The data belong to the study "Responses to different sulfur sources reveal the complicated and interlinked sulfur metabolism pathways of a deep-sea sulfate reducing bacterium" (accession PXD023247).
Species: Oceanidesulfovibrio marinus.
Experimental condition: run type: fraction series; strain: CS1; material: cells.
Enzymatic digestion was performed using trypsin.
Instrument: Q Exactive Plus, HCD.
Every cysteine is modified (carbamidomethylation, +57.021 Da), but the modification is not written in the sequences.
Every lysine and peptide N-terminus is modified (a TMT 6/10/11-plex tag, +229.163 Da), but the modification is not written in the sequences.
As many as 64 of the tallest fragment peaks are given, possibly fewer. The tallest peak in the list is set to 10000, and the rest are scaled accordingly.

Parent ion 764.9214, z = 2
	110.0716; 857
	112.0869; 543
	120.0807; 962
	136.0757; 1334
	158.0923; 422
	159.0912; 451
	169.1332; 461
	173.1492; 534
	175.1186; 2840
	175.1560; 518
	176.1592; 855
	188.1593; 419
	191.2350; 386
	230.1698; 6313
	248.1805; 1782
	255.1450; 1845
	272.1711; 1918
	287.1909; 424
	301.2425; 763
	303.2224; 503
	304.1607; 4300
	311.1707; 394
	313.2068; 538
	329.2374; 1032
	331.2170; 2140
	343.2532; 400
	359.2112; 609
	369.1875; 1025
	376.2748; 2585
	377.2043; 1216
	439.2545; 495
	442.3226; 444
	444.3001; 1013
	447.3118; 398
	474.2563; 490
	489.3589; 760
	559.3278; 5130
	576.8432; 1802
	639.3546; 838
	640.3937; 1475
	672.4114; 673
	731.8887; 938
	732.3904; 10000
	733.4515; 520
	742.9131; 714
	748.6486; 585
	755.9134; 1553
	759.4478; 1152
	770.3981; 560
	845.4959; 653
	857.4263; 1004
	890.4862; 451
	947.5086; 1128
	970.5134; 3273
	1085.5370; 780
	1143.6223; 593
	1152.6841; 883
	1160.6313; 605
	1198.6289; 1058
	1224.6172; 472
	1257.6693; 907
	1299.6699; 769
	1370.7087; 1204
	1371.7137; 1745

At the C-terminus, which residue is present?
R (arginine).

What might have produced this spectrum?
1. TLDLSMGPVNPR: very strong

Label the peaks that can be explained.
112.0869 imm(R-NH3), 158.0923 y1-NH3, 175.1186 y1, 230.1698 cleaved tag, 255.1450 y2-NH3, 272.1711 y2, 303.2224 a1, 311.1707 int. PVN, 331.2170 b1, 369.1875 y3-NH3, 444.3001 b2, 559.3278 b3, 639.3546 y6, 672.4114 b4, 755.9134 precursor-H2O++, 759.4478 b5, 770.3981 y7, 857.4263 y8, 890.4862 b6, 947.5086 b7, 970.5134 y9, 1085.5370 y10, 1143.6223 b9, 1198.6289 y11, 1257.6693 b10